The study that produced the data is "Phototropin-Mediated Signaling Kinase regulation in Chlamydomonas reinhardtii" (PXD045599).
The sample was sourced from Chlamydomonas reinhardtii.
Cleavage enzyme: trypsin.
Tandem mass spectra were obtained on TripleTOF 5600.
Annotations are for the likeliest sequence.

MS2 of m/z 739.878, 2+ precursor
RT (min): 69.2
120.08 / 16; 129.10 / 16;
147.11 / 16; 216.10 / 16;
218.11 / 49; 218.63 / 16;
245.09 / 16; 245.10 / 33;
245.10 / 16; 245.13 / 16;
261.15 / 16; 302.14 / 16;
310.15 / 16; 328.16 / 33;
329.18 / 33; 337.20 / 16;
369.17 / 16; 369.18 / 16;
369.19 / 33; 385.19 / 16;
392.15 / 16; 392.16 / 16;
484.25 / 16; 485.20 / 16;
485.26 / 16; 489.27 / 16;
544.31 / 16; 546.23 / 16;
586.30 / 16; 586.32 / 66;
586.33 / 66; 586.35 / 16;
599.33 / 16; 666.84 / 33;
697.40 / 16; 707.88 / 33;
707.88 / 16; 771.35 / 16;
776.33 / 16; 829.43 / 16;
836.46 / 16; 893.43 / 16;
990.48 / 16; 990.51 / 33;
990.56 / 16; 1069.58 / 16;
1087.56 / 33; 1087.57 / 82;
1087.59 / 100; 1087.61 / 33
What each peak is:
| m/z | ion |
|---|---|
| 147.11 | y1 |
| 489.27 | y5 |
| 586.32 | y6 |
| 990.51 | y10 |
| 1087.57 | y11 |
| 245.13 | b2 |
| 392.16 | b3 |
| 893.43 | b8 |
| 990.48 | b9 |
| 129.10 | y1-H2O |
| 329.18 | y3-H2O |
| 1069.58 | y11-H2O |
| 328.16 | b3-CH4SO |
| 776.33 | b7-H2O |
| 829.43 | b8-CH4SO |
First choice: FPM[Oxidation]PGFTVPAAEAK (0.90)
PTMs: oxidation on M3
Elemental formula: C69H103N15O19S
Calculated monoisotopic mass: 1477.7275 Da
Share of listed intensity explained: 33%
Bond coverage: 6 of 13
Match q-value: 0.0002
Source protein: Serine hydroxymethyltransferase (CHLRE_06g293950v5, A0A2K3DQH9)
Residues: 475-488
Species: Chlamydomonas reinhardtii
Measured neutral mass: 1477.741 Da